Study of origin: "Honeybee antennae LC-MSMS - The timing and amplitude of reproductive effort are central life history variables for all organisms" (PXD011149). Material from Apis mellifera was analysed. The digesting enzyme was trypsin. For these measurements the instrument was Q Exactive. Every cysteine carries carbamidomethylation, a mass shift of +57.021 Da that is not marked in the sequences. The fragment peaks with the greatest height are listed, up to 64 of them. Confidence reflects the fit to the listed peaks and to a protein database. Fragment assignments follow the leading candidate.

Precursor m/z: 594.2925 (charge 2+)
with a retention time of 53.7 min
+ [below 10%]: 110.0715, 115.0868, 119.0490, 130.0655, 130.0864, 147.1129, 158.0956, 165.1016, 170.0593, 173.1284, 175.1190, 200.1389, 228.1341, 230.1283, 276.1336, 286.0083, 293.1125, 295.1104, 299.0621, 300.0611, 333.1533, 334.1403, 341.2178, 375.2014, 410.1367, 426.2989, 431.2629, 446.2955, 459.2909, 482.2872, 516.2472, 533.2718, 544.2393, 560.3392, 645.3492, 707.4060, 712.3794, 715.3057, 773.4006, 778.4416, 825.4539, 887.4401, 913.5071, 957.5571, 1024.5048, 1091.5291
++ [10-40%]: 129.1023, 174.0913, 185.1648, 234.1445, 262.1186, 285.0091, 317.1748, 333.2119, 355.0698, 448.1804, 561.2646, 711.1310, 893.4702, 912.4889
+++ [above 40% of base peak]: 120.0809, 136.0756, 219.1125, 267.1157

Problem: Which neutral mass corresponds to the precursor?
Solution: With 1.00728 as the proton mass, (m/z − 1.00728) × 2 = 1186.570 Da.

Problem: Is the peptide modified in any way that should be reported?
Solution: No, there is none to report.

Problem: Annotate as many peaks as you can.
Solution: {"120.0809": "Imm-F", "129.1023": "y1-18", "130.0864": "y1-17", "136.0756": "Imm-Y", "147.1129": "y1", "234.1445": "y2", "267.1157": "a2", "295.1104": "b2", "333.1533": "int(AFN)", "333.2119": "y3", "334.1403": "int(DAF)", "375.2014": "int(FNL)", "410.1367": "b3", "446.2955": "y4", "448.1804": "int(DAFN)", "560.3392": "y5", "707.4060": "y6", "778.4416": "y7", "893.4702": "y8", "1024.5048": "y9"}

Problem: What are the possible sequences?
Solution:
1. YMDAFNLVSK (99%)
Probable co-eluting peptide: WAYEAAGFNQYGLHR (3+), giving y1 175.1190, y5 645.3492, y6 773.4006, y7 887.4401, y9 1091.5291